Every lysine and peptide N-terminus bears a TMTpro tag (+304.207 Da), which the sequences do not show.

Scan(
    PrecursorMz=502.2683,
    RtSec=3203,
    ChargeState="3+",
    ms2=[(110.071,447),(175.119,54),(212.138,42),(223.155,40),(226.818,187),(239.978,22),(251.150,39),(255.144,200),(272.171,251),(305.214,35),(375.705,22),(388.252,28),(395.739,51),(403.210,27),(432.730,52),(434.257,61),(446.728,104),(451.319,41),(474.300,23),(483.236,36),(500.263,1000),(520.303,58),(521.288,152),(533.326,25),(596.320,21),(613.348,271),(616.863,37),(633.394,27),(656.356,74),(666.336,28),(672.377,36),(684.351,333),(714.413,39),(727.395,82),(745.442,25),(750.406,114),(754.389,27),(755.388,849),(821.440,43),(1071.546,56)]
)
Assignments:
175.119  y1
272.171  y2
403.210  y3
500.263  y4
613.348  y5
750.406  y6
375.705  y6^2+
821.440  y7
1071.546  y9
434.257  b1
521.288  b2
684.351  b3
755.388  b4
446.728  b5^2+
255.144  y2-NH3
483.236  y4-NH3
596.320  y5-NH3
666.336  b3-H2O
656.356  a3
727.395  a4
223.155  int HL-CO
251.150  int HL
110.071  immonium H
305.214  tag ion
Possible peptides:
  ESYAHLPMPR (99%)
Modifications: only the fixed ones; Molecular formula: C61[13C]7H106N16[15N]2O18S; Calculated mass: 1503.7829 Da; Precursor error: +0.1 ppm; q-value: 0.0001; Neutral mass: 1503.783 Da; Order not shown by the fragments: none

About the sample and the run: Protein cleavage by trypsin. Recorded on Orbitrap Fusion Lumos.